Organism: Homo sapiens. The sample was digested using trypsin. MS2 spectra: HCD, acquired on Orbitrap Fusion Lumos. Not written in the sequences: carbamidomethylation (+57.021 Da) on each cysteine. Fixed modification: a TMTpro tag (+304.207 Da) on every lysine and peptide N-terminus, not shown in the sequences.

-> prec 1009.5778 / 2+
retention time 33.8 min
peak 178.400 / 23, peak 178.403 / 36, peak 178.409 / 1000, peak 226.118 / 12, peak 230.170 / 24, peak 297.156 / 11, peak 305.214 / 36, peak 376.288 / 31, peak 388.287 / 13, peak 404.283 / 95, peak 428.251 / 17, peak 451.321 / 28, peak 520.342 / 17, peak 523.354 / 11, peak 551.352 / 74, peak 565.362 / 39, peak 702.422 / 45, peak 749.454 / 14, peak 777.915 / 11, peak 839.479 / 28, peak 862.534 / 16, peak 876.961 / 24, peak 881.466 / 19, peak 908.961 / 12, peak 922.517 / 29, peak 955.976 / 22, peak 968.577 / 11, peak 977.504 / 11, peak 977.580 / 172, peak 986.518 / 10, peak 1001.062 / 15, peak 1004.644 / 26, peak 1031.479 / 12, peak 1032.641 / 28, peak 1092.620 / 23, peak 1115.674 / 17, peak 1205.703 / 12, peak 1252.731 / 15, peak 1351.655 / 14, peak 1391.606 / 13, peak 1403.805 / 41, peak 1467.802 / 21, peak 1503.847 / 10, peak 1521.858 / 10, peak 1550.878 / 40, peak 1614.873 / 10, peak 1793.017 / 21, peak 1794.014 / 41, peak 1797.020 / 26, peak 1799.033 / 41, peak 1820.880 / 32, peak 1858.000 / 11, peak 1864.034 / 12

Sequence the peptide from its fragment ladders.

The precursor is at m/z 1009.5778, its charge is 2+, and its neutral mass is 2017.141 Da.

y ladder, read from the C-terminal end, beginning with water plus a proton (19.018):
y1 451.321: +432.303 = K(+304.21)
y2 565.362: +114.041 = N
y3 702.422: +137.060 = H
y4 839.479: +137.057 = H
y5 986.518: +147.039 = M(+15.99)
y(n) 1467.802: +481.284 = an unassigned stretch
y(n) 1614.873: +147.071 = F
Last y ion to whole peptide (MH+): 403.28 = V with the terminal +304.21

b-ion ladder, read starting at the N-terminus, from a single proton (1.007):
b1 404.283: +403.276 = V with the terminal +304.21
b2 551.352: +147.069 = F
b4 749.454: +198.102 = tentatively P + T, order unknown
b5 862.534: +113.080 = L/I
b7 1032.641: +170.107 = tentatively A + V, or G + L/I, order unknown

Combined: VF(198.102 Da)L(170.107 Da)M[+15.9949]HHNK. These steps give only the mass of each gap. L = Leu or Ile.

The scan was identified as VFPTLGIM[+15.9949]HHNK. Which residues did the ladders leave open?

198.102: PT, 198.100 by calculation
170.107: GI, 170.106 by calculation
Whole peptide: calculated 2017.143 Da, measured 2017.141.

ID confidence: 0.99
Ions assigned: whole tag 305.214, a1 376.288, b1 404.283, y1 451.321, a2 523.354, b2 551.352, y2 565.362, y3 702.422, b4 749.454, y4 839.479, b5 862.534, y5-CH4SO 922.517, parent-CH4SO^2 977.580, y5 986.518, parent-NH3^2 1001.062, a7 1004.644, b7 1032.641, y7-CH4SO 1092.620, b8-CH4SO 1115.674, y8-CH4SO 1205.703, b9-CH4SO 1252.731, y10-CH4SO 1403.805, y10 1467.802, b11-CH4SO 1503.847, y11-CH4SO 1550.878, y11 1614.873